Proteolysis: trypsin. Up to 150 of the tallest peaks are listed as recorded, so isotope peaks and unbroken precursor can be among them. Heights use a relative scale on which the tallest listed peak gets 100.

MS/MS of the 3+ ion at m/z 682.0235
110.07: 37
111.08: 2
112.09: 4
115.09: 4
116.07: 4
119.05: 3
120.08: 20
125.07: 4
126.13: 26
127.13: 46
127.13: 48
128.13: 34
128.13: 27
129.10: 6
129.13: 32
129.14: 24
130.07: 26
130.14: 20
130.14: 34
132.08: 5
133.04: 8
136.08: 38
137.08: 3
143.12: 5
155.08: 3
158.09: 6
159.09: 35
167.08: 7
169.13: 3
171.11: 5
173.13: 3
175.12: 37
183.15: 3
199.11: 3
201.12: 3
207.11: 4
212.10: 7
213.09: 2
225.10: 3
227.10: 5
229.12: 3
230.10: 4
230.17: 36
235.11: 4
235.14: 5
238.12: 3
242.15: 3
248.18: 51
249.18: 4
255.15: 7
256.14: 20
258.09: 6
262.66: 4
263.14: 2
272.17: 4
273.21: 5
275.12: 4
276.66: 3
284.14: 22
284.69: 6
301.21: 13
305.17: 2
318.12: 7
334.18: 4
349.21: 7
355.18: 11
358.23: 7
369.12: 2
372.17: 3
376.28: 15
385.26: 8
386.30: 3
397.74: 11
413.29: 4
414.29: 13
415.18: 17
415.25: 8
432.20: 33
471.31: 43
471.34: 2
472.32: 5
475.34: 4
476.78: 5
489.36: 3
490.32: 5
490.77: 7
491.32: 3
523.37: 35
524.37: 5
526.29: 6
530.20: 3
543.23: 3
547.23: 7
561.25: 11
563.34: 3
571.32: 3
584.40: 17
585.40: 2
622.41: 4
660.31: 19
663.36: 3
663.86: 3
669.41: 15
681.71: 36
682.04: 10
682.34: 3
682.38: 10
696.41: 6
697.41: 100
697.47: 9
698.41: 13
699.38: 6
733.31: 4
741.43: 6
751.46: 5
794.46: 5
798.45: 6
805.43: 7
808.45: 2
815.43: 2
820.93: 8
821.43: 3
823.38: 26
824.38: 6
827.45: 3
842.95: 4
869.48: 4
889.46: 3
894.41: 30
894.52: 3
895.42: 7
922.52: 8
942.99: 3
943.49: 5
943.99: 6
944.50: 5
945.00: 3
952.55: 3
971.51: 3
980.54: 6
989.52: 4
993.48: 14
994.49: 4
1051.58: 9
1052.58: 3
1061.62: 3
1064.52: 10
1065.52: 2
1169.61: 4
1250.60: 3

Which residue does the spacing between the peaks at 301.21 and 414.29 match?
Peak-to-peak difference 113.08; matches leucine or isoleucine (L/I), residue mass 113.08.

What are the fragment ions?
697.41 -> b5, 127.13 -> reporter ion, 127.13 -> reporter ion, 471.31 -> b3, 136.08 -> Y immonium, 175.12 -> y1, 230.17 -> cleaved tag, 159.09 -> W immonium, 128.13 -> reporter ion, 130.14 -> reporter ion, 432.20 -> y3, 129.13 -> reporter ion, 894.41 -> y7, 128.13 -> reporter ion, 823.38 -> y6, 126.13 -> reporter ion, 129.14 -> reporter ion, 284.14 -> int(PW), 256.14 -> int(PW-CO), 130.14 -> reporter ion, 660.31 -> y5, 415.18 -> y3-NH3, 669.41 -> a5, 993.48 -> y8, 414.29 -> b2, 301.21 -> b1, 698.41 -> b5 M+1, 355.18 -> int(PWA), 561.25 -> y4, 1064.52 -> y9, 1051.58 -> b8, 133.04 -> C(cam) immonium, 318.12 -> y2-NH3, 895.42 -> y7 M+1, 158.09 -> y1-NH3, 980.54 -> b7, 258.09 -> int(PC[+57.0215]), 824.38 -> y6 M+1, 227.10 -> int(PE), 794.46 -> b6, 235.14 -> int(YV-CO), 143.12 -> int(IG-CO), 472.32 -> b3 M+1, 171.11 -> int(IG), 273.21 -> a1, 235.11 -> int(AY), 112.09 -> R-NH3 immonium, 207.11 -> int(AY-CO), 994.49 -> y8 M+1, 334.18 -> int(VAY), 230.10 -> int(PC[+57.0215]-CO), 1052.58 -> b8 M+1, 201.12 -> int(VE-CO), 543.23 -> y4-H2O, 952.55 -> a7, 229.12 -> int(VE), 386.30 -> a2, 1250.60 -> y10, 155.08 -> int(GP), 199.11 -> int(PE-CO), 242.15 -> int(AVA), 137.08 -> Y immonium M+1, 263.14 -> int(YV), 1065.52 -> y9 M+1

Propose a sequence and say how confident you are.
#1 [+229.1629]-AIGPEPWAVAYVEPC[+57.0215]R (confidence 0.99)

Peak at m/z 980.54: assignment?
The signal at m/z 980.54 is annotated b7: the first 7 residues (AIGPEPW), charge 1+.

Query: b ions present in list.
b1, b2, b3, b5, b6, b7 and b8.